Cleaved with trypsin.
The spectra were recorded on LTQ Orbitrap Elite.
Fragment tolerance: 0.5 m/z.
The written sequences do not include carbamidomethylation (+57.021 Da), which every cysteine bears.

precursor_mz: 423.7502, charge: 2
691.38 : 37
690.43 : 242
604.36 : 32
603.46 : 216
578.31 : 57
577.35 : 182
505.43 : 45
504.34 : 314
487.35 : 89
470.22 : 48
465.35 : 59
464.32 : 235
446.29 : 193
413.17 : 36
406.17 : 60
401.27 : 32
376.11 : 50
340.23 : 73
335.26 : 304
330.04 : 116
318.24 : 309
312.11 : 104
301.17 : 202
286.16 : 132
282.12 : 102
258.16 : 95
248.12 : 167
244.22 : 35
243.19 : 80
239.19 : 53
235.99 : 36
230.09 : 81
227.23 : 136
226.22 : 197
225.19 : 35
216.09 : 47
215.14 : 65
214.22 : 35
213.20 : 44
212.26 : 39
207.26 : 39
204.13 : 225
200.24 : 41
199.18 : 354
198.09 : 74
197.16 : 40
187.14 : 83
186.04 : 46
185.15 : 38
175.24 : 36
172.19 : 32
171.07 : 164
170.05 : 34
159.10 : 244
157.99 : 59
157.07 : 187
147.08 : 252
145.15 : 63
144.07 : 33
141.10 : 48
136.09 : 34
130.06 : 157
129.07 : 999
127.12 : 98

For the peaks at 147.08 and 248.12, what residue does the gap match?
Gap: 101.04 | Match: threonine (T) | Residue mass: 101.05

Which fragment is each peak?
m/z 147.08: y1 +K
m/z 248.12: y2 +T
m/z 335.26: y3 +S
m/z 464.32: y4 +E
m/z 577.35: y5 +I
m/z 690.43: y6 +L
m/z 157.07: b2 +GV
m/z 446.29: y4-H2O
m/z 129.07: a2
m/z 465.35: y4 13C
m/z 578.31: y5 13C
m/z 691.38: y6 13C

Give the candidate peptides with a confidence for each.
GVLIESTK [0.99]

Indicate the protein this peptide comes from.
Rhodanese domain-containing protein (FOXG_17741, A0A0J9UG34), residues 711 to 718.